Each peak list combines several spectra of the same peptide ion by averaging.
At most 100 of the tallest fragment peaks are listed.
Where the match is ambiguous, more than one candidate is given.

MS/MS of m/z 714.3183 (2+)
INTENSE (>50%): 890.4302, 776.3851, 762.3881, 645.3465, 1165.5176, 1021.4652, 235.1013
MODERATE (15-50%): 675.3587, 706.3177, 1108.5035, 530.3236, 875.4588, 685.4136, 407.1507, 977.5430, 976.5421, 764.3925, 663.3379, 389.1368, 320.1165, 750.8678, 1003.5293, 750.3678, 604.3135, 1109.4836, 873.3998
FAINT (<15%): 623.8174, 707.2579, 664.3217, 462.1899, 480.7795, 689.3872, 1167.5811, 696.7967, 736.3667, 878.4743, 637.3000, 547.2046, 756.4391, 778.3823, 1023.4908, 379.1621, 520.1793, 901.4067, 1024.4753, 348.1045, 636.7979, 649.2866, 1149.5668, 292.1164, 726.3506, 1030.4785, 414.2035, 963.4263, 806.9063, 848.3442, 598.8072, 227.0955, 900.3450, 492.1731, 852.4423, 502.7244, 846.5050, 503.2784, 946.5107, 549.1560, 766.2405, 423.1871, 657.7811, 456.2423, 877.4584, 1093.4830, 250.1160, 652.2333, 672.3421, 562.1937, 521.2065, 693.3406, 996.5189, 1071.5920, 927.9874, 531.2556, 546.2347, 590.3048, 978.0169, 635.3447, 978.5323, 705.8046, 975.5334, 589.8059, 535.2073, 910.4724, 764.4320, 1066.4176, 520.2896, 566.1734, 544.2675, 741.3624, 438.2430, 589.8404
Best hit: DFGSMNMDELLR
ID confidence: very high, 99%
Bonds covered: 7 of 11
Stretches of unproven order: D1-F2, E9-R12
Peak assignments: 235.1013 (a2); 320.1165 (b3); 379.1621 (a4); 389.1368 (b4-H2O); 407.1507 (b4); 502.7244 (y8-NH3^2); 520.1793 (b5-H2O); 530.3236 (y4); 546.2347 (y9-NH3^2); 645.3465 (y5); 652.2333 (b6); 705.8046 (precursor-NH3^2); 766.2405 (b7-NH3); 776.3851 (y6); 873.3998 (y7-NH3); 890.4302 (y7); 1021.4652 (y8); 1108.5035 (y9); 1165.5176 (y10)

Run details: Sample from Zea mays. The fragments were produced by CID.